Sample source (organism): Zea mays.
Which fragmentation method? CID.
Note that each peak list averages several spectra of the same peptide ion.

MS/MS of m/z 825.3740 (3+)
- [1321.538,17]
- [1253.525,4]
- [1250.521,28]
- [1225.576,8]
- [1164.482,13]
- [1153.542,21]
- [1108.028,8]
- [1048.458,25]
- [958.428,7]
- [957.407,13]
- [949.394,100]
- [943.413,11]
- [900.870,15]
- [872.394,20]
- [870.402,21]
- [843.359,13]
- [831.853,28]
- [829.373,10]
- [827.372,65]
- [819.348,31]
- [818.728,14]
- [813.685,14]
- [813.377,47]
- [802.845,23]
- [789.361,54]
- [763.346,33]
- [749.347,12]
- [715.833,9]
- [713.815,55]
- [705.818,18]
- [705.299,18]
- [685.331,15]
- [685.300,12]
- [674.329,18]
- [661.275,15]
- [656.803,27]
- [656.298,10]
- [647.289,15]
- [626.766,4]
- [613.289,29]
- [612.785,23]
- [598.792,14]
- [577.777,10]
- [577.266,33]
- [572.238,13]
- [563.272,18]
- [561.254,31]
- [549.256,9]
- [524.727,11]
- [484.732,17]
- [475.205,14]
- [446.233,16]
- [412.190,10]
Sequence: KPAC[+57.0215]DIQGPWASDVC[+57.0215]DIDGDVR
Assignment confidence: 0.99
Chemical formula: C103H160N30O37S2
Explained intensity: 72%
Bond coverage: 13 of 21
Peak assignments: 412.190 (int(GPWA)), 446.233 (y4), 475.205 (y8(2+)), 524.727 (y9(2+)), 561.254 (y5), 572.238 (b5), 577.266 (b10(2+)), 577.777 (b10(2+) iso1), 612.785 (b11(2+)), 613.289 (b11(2+) iso1), 647.289 (b12-18(2+)), 656.298 (b12(2+)), 661.275 (y12(2+)), 674.329 (y6), 685.331 (b6), 705.299 (b13-17(2+)), 713.815 (b13(2+)), 763.346 (b14(2+)), 789.361 (y7), 802.845 (y14(2+)), 813.377 (b7), 819.348 (parent-18(3+)), 843.359 (b15(2+)), 870.402 (b8), 900.870 (b16(2+)), 943.413 (y17-17(2+)), 949.394 (y8), 957.407 (b17(2+)), 1048.458 (y9), 1153.542 (b10), 1164.482 (y21-18(2+)), 1250.521 (y11), 1321.538 (y12)